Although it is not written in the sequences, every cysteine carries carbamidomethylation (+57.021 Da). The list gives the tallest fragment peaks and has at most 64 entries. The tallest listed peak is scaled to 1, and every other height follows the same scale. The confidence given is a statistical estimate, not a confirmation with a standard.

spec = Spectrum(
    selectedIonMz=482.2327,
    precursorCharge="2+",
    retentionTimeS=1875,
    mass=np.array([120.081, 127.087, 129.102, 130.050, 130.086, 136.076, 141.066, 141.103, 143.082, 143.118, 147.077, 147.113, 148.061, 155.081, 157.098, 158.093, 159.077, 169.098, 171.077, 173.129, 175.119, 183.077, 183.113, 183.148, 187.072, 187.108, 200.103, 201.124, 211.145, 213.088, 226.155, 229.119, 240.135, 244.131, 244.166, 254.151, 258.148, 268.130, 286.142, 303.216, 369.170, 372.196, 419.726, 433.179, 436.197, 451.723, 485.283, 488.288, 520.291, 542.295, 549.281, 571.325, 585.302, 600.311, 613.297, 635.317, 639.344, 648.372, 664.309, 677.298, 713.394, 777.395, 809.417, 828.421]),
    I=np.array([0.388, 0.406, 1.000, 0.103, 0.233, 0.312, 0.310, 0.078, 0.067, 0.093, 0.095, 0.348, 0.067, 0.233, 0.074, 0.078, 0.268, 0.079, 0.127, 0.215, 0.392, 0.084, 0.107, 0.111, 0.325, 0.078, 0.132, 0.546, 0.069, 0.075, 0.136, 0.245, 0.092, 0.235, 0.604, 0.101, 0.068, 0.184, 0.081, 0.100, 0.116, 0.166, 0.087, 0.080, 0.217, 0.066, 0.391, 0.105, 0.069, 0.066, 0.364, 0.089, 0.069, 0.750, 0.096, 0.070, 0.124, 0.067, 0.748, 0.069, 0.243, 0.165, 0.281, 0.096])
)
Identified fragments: [(175.119, "y1 +R"), (436.197, "y3 +NM[Oxidation]"), (549.281, "y4 +L"), (664.309, "y5 +D"), (777.395, "y6 +I"), (187.072, "b2 +AD"), (158.093, "y1-NH3"), (485.283, "y4-CH4SO"), (600.311, "y5-CH4SO"), (713.394, "y6-CH4SO"), (828.421, "y7-CH4SO"), (159.077, "a2")]
Rank 1: ADIDLNM[Oxidation]R
Confidence in the match: 99%
Modified residues: oxidation on M7 | Elemental formula: C38H66N12O15S | Monoisotopic mass: 962.4491 Da | Precursor mass error: +1.8 ppm | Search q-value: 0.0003 | Order not shown by the fragments: A1-D2, N6-M7

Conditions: Organism: Sporothrix sp. Enzymatic digestion was performed using trypsin. The instrument in this experiment was Orbitrap Exploris 480; ions were fragmented by HCD.